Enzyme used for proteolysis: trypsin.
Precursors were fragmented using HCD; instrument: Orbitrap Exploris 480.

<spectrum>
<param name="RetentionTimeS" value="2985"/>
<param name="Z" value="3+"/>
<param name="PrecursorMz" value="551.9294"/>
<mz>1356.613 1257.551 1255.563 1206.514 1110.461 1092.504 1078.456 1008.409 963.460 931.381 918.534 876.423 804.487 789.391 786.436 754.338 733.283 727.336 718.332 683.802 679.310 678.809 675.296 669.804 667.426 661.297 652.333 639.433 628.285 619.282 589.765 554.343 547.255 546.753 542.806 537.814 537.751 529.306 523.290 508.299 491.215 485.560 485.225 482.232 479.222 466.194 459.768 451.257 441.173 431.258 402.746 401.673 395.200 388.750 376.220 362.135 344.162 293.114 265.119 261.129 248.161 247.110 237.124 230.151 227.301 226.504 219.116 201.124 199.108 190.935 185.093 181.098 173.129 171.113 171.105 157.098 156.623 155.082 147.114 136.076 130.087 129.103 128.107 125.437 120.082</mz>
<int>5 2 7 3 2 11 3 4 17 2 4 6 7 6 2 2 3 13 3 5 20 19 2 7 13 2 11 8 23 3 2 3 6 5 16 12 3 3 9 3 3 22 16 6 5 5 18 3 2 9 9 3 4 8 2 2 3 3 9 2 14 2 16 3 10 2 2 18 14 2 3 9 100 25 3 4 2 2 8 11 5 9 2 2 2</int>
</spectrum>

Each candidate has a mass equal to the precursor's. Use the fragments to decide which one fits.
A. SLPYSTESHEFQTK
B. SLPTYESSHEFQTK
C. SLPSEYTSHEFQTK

The answer is B. Matched ions (b and y): 13 for A, 19 for B and 13 for C.

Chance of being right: 99%
Interpreted peaks: 173.129 = a2; 171.113 = int(PT-28); 628.285 = y10^2; 485.560 = y12^3 M+1; 679.310 = y11^2 M+1; 678.809 = y11^2; 201.124 = b2; 963.460 = y8; 485.225 = y12^3; 237.124 = int(TY-28); 199.108 = int(PT); 248.161 = y2; 727.336 = y12^2; 1092.504 = y9; 652.333 = y5; 136.076 = imm Y; 129.103 = y1-18; 265.119 = int(TY); 523.290 = y4; 181.098 = int(PT-18); 147.114 = y1; 669.804 = y11-18^2; 1255.563 = y10; 876.423 = y7; 482.232 = y8^2; 789.391 = y6; 547.255 = y9^2 M+1; 1356.613 = y11; 546.753 = y9^2; 130.087 = y1-17; 395.200 = y6^2; 293.114 = int(YE); 537.751 = y9-18^2; 718.332 = y12-18^2; 619.282 = y10-18^2; 491.215 = int(PTYE); 230.151 = y2-18; 754.338 = b13^2; 120.082 = imm F; 441.173 = int(ESSH); 376.220 = y3; 247.110 = int(TY-18)